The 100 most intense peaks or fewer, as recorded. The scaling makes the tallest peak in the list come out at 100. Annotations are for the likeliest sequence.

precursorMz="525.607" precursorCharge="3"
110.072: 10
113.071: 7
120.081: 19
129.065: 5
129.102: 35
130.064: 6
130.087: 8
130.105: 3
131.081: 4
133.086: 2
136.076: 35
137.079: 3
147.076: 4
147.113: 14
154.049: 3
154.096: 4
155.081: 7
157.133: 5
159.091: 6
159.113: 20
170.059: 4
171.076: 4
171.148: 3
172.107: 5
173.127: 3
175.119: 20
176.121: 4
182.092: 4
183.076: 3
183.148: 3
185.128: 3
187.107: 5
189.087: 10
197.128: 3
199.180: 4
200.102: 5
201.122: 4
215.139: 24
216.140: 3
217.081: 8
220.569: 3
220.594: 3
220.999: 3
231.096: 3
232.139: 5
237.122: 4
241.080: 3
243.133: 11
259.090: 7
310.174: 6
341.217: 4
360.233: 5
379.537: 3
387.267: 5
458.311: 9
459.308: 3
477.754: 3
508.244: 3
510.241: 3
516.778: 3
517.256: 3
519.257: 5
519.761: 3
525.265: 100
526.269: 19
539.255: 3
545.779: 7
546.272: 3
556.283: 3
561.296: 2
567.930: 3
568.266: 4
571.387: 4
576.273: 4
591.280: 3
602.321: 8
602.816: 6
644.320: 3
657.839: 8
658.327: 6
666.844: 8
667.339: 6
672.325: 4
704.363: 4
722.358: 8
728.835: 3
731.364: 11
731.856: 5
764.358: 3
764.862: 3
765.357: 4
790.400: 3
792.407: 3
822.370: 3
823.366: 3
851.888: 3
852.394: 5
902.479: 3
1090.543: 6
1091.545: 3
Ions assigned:
* 147.11 = y1 +K
* 310.17 = y2 +Y
* 576.27 = y4 +EH
* 704.36 = y5 +K
* 517.26 = y8^2 +SEL
* 1090.54 = y9 +G
* 545.78 = y9^2
* 602.32 = y10^2 +L
* 666.84 = y11^2 +E
* 731.36 = y12^2 +E
* 243.13 = b2 +IE
* 129.10 = y1-H2O
* 130.09 = y1-NH3
* 147.08 = y2-NH3^2
* 657.84 = y11-H2O^2
* 658.33 = y11-NH3^2
* 722.36 = y12-H2O^2
* 556.28 = b10-NH3^2
* 215.14 = a2
* 110.07 = imm. H
* 136.08 = imm. Y
* 130.11 = y1-H2O M+1
* 137.08 = imm. Y M+1
* 216.14 = a2 M+1
* 602.82 = y10^2 M+1
* 1091.55 = y9 M+1
Candidates:
1. IEELGSELKEHYK [almost certain, 99%]
Formula: C70H111N17O24 | Monoisotopic mass: 1573.7988 Da | Intensity explained: 34% | Bonds covered: 9 of 12 | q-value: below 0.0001 | Species: Homo sapiens | Observed mass: 1573.799 Da

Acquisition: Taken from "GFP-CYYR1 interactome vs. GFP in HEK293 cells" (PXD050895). The sample was prepared from Homo sapiens. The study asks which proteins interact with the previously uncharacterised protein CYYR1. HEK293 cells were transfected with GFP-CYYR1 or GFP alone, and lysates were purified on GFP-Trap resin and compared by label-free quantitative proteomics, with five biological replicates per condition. The sample: strain: HEK293; material: cell lysate; extract: GFP-Trap affinity pull-down. The sample was digested using trypsin. Fragmentation: HCD; instrument: Q Exactive HF-X.